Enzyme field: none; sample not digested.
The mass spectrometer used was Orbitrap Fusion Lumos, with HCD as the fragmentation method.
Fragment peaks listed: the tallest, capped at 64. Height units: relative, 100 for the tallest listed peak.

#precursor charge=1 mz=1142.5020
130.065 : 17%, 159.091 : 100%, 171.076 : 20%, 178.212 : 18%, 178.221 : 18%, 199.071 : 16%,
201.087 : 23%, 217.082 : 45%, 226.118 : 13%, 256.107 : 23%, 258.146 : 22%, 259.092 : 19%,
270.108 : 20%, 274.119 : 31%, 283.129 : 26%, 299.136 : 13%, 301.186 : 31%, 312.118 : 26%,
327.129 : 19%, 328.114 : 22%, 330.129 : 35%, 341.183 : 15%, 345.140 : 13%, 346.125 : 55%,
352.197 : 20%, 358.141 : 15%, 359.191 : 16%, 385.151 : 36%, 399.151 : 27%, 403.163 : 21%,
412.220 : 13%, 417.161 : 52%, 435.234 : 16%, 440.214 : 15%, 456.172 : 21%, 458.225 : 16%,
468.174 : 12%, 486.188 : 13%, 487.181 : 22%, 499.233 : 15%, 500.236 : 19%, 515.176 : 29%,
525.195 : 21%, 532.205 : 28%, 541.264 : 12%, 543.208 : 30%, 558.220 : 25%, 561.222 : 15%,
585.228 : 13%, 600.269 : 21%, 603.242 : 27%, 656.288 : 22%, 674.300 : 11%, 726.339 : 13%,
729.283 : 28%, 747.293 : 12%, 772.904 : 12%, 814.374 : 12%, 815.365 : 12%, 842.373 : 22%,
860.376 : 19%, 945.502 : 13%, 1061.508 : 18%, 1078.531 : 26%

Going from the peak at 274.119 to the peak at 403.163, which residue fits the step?
Taking the difference yields 129.044, in agreement with glutamate (E), residue mass 129.043.

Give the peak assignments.
283.129 → y2 +TY
274.119 → b2 +WS
403.163 → b3 +E
532.205 → b4 +E
603.242 → b5 +A
747.293 → b7 +SG
860.376 → b8 +I
585.228 → b5-18
729.283 → b7-18
842.373 → b8-18
258.146 → internal-SGI
312.118 → internal-EEA-18
328.114 → internal-SEE-18
330.129 → internal-EEA
345.140 → internal-EASG
346.125 → internal-SEE
359.191 → internal-SGIT
417.161 → internal-SEEA
159.091 → W immonium

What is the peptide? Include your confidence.
WSEEASGITY
Reliability: 99%
Not ruled out: n/a

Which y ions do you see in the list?
y2.